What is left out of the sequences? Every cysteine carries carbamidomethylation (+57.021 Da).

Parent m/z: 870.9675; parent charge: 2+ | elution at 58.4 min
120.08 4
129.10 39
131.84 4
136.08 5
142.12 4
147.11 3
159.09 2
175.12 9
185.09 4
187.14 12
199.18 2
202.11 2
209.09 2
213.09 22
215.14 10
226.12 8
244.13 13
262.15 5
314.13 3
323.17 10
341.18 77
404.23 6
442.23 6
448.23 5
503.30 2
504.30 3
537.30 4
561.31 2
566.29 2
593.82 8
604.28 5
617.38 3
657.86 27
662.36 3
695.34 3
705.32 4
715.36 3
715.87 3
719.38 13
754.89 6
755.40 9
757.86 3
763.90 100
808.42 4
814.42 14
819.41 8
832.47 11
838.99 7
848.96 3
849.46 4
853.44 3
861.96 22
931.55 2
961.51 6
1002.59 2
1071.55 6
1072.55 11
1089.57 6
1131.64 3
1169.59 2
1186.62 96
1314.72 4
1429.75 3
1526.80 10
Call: LTPDKPQELGTLWSR 0.99
Formula: C78H125N21O24
Mass error: -0.1 ppm
Share of listed intensity explained: 79%
Cleavages seen: 14 of 14
Protein: L-type lectin-like domain-containing protein (Esi_0025_0050, D7FTE2)
Location: 80-94
Neutral mass: 1739.920 Da
Stretches of unproven order: none
Annotated peaks:
* 763.90 = y13^2+
* 1186.62 = y10
* 341.18 = int. PDK
* 657.86 = y11^2+
* 861.96 = prec-H2O^2+
* 213.09 = int. PD
* 814.42 = y14^2+
* 244.13 = int. DK
* 719.38 = y6
* 187.14 = a2
* 832.47 = y7
* 1072.55 = y9-NH3
* 1526.80 = y13
* 215.14 = b2
* 755.40 = y13-NH3^2+
* 175.12 = y1
* 593.82 = y10^2+
* 226.12 = int. PQ
* 442.23 = int. TPDK
* 961.51 = y8
* 1071.55 = y9-H2O
* 754.89 = y13-H2O^2+
* 1089.57 = y9
* 448.23 = y3
* 262.15 = y2
* 1314.72 = y11
* 185.09 = int. PD-CO
* 537.30 = b5-H2O
* 695.34 = int. PDKPQE
* 314.13 = int. TPD
* 1429.75 = y12
* 662.36 = y5
* 159.09 = immonium W
* 566.29 = int. PDKPQ
* 1169.59 = y10-NH3
* 561.31 = y4

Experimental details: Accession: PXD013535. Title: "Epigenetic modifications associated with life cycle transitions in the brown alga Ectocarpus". Sample source (organism): Ectocarpus siliculosus. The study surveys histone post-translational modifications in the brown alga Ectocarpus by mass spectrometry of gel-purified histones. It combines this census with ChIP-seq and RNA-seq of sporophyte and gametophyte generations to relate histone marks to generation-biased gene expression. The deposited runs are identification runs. The sample: strain: Ec32; material: histones from isolated nuclei; extract: acid-extracted histones, SDS-PAGE gel band, protease digest. For digestion, trypsin was used. Mass spectrometer: Q Exactive HF-X. Fragmentation method: HCD.